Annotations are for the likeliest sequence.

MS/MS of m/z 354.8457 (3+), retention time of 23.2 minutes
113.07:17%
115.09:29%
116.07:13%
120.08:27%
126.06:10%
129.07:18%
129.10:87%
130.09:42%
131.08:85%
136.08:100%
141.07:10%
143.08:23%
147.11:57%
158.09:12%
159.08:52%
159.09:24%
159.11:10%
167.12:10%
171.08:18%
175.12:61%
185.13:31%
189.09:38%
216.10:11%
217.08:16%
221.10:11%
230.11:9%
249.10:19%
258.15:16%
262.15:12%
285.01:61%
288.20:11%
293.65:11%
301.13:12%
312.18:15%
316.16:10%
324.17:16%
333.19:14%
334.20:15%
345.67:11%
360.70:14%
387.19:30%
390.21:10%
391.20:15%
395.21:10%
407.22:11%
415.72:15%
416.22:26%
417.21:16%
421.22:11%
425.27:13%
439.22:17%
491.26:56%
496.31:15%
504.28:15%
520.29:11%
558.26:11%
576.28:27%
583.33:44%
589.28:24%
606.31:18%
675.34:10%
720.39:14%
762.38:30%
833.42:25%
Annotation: [(129.10, "y1-H2O"), (130.09, "y1-NH3"), (131.08, "a2"), (136.08, "imm Y"), (141.07, "b2-H2O"), (147.11, "y1"), (159.08, "b2"), (230.11, "b3"), (258.15, "y2-H2O"), (324.17, "int SVH"), (395.21, "int ASVH"), (417.21, "y7^2"), (439.22, "y3"), (576.28, "y4"), (675.34, "y5"), (762.38, "y6"), (833.42, "y7")]
Top candidate: ASAASVHYEK 0.99
Mods: none; Bond coverage: 7 of 9; Precursor neutral mass: 1061.515 Da

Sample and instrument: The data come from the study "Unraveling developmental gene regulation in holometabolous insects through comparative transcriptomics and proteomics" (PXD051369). The sample derives from Bombyx mori. Developmental time course of the silkworm Bombyx mori covering egg, larval, pupal and adult stages, profiled by paired proteomics and 3' RNA-seq from the same whole-animal samples. Five pooled replicates per timepoint were measured by label-free single-shot proteomics to characterise stage-specific protein dynamics and compare them with transcripts and with Drosophila melanogaster. Experimental condition: material: whole animal; time: pupa, day 3 post-pupation; stage: pupa. Proteins were digested with trypsin. Precursors were fragmented using HCD; instrument: Orbitrap Exploris 480.